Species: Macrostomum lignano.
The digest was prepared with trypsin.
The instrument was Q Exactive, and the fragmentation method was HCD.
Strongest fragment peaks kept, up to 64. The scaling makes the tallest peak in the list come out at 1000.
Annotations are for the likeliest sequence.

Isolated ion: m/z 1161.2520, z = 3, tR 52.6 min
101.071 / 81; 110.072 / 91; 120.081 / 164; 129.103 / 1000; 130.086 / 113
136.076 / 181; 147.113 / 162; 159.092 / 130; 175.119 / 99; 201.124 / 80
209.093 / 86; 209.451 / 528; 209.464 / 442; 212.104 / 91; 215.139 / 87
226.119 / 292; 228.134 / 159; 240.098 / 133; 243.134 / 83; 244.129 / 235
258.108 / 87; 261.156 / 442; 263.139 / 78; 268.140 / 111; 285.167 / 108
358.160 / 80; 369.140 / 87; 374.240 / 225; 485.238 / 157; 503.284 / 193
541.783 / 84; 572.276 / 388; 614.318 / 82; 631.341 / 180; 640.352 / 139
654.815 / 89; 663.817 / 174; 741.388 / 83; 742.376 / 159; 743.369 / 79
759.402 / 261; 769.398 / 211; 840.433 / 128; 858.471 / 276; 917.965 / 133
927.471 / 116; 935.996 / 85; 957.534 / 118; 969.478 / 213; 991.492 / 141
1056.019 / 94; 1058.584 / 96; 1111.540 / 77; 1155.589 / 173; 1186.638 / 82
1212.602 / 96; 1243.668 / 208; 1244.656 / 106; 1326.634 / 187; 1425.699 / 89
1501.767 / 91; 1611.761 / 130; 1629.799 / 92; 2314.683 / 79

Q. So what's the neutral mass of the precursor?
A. Subtract 1.00728 from the m/z and multiply the result by 3: 3480.734 Da.

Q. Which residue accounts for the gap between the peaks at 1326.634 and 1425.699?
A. The distance between the peaks is 99.065, which fits the residue mass of valine (V), 99.068.

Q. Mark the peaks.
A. 101.071 -> a1, 129.103 -> y1-H2O, 130.086 -> y1-NH3, 147.113 -> y1, 201.124 -> int. TV, 215.139 -> int. EL-CO, 228.134 -> int. QV, 240.098 -> int. EQ-H2O, 243.134 -> int. EL, 244.129 -> y2-NH3, 258.108 -> int. EQ, 261.156 -> y2, 268.140 -> b2-NH3, 285.167 -> b2, 358.160 -> int. LED, 374.240 -> y3, 485.238 -> b8^2, 503.284 -> y4, 541.783 -> b9^2, 614.318 -> y5-NH3, 631.341 -> y5, 640.352 -> b5, 654.815 -> b11-H2O^2, 663.817 -> b11^2, 741.388 -> y6-H2O, 742.376 -> y6-NH3, 759.402 -> y6, 769.398 -> b6, 840.433 -> b7, 858.471 -> y7, 917.965 -> b16-H2O^2, 927.471 -> y17-NH3^2, 935.996 -> y17^2, 957.534 -> y8, 969.478 -> b8, 991.492 -> b17^2, 1056.019 -> b18^2, 1058.584 -> y9, 1111.540 -> b19-NH3^2, 1155.589 -> precursor-NH3^3, 1186.638 -> y11, 1212.602 -> b22^2, 1243.668 -> y12, 1326.634 -> b11, 1425.699 -> b12, 1611.761 -> b14, 1629.799 -> y15

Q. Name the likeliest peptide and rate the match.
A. QRQQVEAELEDVADKLEEQGGATVVQQELNK
ID confidence: 0.99
Competing matches: nothing close

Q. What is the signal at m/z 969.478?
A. That's b8 at m/z 969.478, in other words the first 8 residues (QRQQVEAE), charge 1+.

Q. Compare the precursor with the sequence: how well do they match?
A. Taking 1161.2517 as the calculated m/z, the error equals +0.3 ppm.